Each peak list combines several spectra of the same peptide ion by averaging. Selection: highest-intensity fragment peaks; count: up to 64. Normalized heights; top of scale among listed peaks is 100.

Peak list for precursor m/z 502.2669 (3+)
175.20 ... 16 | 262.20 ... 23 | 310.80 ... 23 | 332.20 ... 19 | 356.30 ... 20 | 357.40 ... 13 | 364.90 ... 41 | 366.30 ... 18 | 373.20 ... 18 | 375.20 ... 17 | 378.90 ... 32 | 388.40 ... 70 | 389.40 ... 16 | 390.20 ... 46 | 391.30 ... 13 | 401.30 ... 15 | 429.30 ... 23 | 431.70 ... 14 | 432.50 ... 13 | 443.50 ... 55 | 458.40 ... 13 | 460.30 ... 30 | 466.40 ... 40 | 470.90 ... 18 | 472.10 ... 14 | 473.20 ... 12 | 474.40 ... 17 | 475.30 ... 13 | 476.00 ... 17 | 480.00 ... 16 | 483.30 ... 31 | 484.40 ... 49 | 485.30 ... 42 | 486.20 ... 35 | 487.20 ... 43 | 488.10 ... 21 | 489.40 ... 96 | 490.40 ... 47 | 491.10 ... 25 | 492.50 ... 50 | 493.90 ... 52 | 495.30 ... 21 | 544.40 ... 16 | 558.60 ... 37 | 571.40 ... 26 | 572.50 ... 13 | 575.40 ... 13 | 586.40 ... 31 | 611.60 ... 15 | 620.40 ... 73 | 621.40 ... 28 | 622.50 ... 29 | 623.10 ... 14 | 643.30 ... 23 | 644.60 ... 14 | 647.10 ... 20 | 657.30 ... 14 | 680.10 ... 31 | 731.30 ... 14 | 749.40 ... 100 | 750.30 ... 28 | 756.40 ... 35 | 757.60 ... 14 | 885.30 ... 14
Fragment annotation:
mz,ion
262.20,y2
390.20,y3
489.40,y4
620.40,y5
310.80,y5^2
749.40,y6
375.20,y6^2
431.70,y7^2
460.30,y8^2
575.40,y10^2
483.30,y13^3
356.30,b4
487.20,b5
586.40,b6
756.40,b8
378.90,b8^2
443.50,b9^2
558.60,b11^2
622.50,b12^2
680.10,b13^2
373.20,y3-17
391.30,y3 isotope
621.40,y5 isotope
750.30,y6 isotope
757.60,b8 isotope
Candidate: GKGLMVGIEMVQDK - 0.99
Chemical formula: C64H113N17O20S2
Intensity explained: 49%
Bonds covered: 11 of 13
Protein: Alanine--glyoxylate aminotransferase 2, mitochondrial (Agxt2, Q64565)
Location: 431-444
Order not shown by the fragments: K2-L4

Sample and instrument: Sample source (organism): Rattus norvegicus. For these spectra the fragmentation method was CID. Expect fragment mass errors of up to 0.5 m/z.